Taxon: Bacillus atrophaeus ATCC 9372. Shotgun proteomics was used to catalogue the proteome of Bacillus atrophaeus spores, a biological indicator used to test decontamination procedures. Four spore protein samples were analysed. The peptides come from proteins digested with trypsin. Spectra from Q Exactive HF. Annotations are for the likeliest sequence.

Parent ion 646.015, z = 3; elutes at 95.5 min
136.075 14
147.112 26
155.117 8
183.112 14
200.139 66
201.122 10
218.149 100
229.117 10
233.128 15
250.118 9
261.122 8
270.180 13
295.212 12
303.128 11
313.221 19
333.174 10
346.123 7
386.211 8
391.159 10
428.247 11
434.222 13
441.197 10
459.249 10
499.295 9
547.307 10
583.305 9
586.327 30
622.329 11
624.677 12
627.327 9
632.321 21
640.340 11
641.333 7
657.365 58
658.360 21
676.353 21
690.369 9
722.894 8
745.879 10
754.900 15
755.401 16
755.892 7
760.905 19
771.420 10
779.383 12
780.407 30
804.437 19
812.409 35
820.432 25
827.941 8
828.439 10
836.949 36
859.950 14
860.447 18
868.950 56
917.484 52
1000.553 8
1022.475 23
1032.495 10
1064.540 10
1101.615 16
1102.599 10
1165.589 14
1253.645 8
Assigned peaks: 147.112 (y1), 183.112 (b2-NH3), 200.139 (b2), 201.122 (y2-NH3), 218.149 (y2), 229.117 (internal LD), 295.212 (b3-H2O), 313.221 (b3), 333.174 (y3), 346.123 (internal DET), 386.211 (b7^2), 428.247 (b4), 434.222 (y4), 547.307 (y5), 583.305 (y10^2), 622.329 (b11-NH3^2), 624.677 (p-CH4SO^3), 640.340 (p-NH3^3), 676.353 (y6), 690.369 (y12^2), 722.894 (y13-CH4SO^2), 745.879 (y13-H2O^2), 754.900 (y13^2), 755.401 (y13^2 M+1), 771.420 (b7), 780.407 (y14-CH4SO^2), 804.437 (y7), 812.409 (y14^2), 836.949 (y15-CH4SO^2), 859.950 (b15^2), 860.447 (y15-NH3^2), 868.950 (y15^2), 1101.615 (y10-CH4SO)
Top hit: AKLDETLTM[Oxidation]LKELTDAK
Estimated confidence: 0.99
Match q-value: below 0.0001 | Taxon: Bacillus atrophaeus | Order not fixed by the main ion series: A1-K2, T6-L7, T8-L10